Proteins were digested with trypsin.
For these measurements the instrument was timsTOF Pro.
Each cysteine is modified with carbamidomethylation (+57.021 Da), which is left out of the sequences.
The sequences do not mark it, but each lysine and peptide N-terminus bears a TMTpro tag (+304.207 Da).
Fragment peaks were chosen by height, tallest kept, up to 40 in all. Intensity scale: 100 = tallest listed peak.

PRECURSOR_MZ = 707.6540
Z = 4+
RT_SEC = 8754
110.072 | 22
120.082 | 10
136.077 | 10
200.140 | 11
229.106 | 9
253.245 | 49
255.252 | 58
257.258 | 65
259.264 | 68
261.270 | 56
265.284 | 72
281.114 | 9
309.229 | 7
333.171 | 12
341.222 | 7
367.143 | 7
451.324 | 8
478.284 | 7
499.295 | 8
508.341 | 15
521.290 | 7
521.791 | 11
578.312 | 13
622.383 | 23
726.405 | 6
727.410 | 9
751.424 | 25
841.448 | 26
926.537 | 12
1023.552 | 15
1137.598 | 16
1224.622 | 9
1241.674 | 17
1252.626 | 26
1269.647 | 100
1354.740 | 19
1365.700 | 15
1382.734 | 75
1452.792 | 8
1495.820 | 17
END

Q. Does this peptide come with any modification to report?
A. The answer is no.

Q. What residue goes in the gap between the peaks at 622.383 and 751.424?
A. With a residue mass of 129.043, glutamate (E) matches the gap of 129.041.

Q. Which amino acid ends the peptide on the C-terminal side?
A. Lysine, symbol K.

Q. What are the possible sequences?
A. {"GHLDNISNNLLIGAINIENGK": "99%"}

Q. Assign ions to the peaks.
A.
110.072,H immonium
451.324,y1
499.295,b2
508.341,y2
521.290,b7++
578.312,b8++
622.383,y3
727.410,b4
751.424,y4
841.448,b5
1023.552,b7-H2O
1137.598,b8-H2O
1252.626,b9-NH3
1269.647,b9
1354.740,a10
1365.700,b10-NH3
1382.734,b10
1495.820,b11

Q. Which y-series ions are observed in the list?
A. y1, y2, y3 and y4.

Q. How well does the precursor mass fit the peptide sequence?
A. Theoretical m/z = 707.6535, thus error = +0.7 ppm.

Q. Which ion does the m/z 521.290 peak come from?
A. m/z 521.290 represents b7++, namely the first 7 residues (GHLDNIS), charge 2+.